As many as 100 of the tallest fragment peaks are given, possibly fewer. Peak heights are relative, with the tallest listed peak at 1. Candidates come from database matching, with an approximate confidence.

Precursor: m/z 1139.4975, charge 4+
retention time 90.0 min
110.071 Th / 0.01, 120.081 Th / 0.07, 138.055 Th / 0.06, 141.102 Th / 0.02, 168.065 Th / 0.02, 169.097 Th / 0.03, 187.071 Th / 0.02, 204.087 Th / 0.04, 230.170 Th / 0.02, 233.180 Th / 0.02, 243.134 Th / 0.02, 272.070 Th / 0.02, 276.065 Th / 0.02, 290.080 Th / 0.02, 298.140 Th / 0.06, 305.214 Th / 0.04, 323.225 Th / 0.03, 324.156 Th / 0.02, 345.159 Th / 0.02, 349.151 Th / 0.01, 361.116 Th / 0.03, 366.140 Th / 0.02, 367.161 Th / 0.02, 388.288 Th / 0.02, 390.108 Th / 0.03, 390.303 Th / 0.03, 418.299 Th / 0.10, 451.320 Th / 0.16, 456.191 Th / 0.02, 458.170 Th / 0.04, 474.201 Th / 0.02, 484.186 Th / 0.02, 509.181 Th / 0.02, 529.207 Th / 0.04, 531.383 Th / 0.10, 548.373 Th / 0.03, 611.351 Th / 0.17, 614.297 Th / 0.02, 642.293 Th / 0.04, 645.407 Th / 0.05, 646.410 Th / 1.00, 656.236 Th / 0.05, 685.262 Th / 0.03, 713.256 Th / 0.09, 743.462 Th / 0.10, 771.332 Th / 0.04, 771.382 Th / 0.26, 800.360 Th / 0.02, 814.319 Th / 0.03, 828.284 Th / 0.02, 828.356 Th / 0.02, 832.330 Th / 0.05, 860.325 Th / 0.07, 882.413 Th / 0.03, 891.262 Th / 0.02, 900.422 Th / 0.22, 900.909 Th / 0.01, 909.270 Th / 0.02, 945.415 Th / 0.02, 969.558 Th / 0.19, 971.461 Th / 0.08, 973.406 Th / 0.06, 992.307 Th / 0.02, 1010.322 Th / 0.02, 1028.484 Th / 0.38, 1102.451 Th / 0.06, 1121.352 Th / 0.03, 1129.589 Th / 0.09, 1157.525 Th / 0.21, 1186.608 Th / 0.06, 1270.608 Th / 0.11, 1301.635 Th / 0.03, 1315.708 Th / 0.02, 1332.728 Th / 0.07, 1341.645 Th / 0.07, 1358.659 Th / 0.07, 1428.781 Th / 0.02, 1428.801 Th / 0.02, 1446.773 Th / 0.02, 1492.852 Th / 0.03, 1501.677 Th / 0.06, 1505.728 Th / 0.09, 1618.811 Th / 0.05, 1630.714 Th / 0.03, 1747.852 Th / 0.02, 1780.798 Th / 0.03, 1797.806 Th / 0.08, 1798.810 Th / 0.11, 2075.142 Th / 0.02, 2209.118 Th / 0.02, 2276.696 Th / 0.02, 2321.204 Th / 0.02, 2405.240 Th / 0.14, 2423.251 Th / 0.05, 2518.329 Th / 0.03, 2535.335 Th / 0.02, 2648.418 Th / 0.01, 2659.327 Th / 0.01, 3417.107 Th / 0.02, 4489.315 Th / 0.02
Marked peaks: 451.320: y1; 611.351: y2; 771.382: y3; 900.422: y4; 971.461: y5; 1028.484: y6; 1157.525: y7; 1270.608: y8; 1341.645: y9; 1501.677: y10; 1630.714: y11; 1798.810: y13; 418.299: b1; 531.383: b2; 646.410: b3; 743.462: b4; 969.558: b6; 1129.589: b7; 1186.608: b8; 1301.635: b9; 1358.659: b10; 1505.728: b11; 1618.811: b12; 1747.852: b13; 882.413: y4-H2O; 1780.798: y13-H2O; 390.303: a1; 141.102: int(PA-CO); 169.097: int(PA); 187.071: int(GE); 243.134: int(IE); 272.070: int(EC[+57.0215]-H2O); 276.065: int(C[+57.0215]D); 290.080: int(EC[+57.0215]); 298.140: int(PAE); 324.156: int(PPE); 345.159: int(C[+57.0215]AL); 361.116: int(AEC[+57.0215]); 390.108: int(C[+57.0215]GN[+0.9840]G); 458.170: int(PAEC[+57.0215]); 474.201: int(EC[+57.0215]AL); 484.186: int(PPEC[+57.0215]); 529.207: int(PAEC[+57.0215]A); 642.293: int(PAEC[+57.0215]AL); 656.236: int(PPEC[+57.0215]GN[+0.9840]); 120.081: imm F; 305.214: whole tag
Best match: [+304.2071]-LLDPPEC[+57.0215]GN[+0.9840]GFIETGEEC[+57.0215]DC[+57.0215]GTPAEC[+57.0215]ALEGAEC[+57.0215]C[+57.0215]K[+304.2071]
Certainty: confident
Could also be: -
Mods: a TMTpro tag on the N-terminus, carbamidomethylation on C7, deamidation on N9, carbamidomethylation on C18, carbamidomethylation on C20, carbamidomethylation on C26, carbamidomethylation on C33, carbamidomethylation on C34 and a TMTpro tag on K35 | Elemental formula: C174[13C]14H294N44[15N]4O70S6 | Calculated mass: 4553.9597 Da | Mass error: +0.3 ppm | Explained intensity: 73% | Backbone bonds with an ion: 24 of 34 | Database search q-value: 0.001 | Order taken from the database: P5-E6, T14-T22, P23-A24

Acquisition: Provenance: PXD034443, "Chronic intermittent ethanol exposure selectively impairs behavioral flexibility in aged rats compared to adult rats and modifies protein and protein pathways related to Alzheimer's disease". Organism(s): Rattus norvegicus. The sample: material: hippocampus; time: aged (70 weeks old at start); tmt mix: ethanol gavage and water gavage rats; fraction: 10. Digested with trypsin. The measurements were made on Q Exactive HF.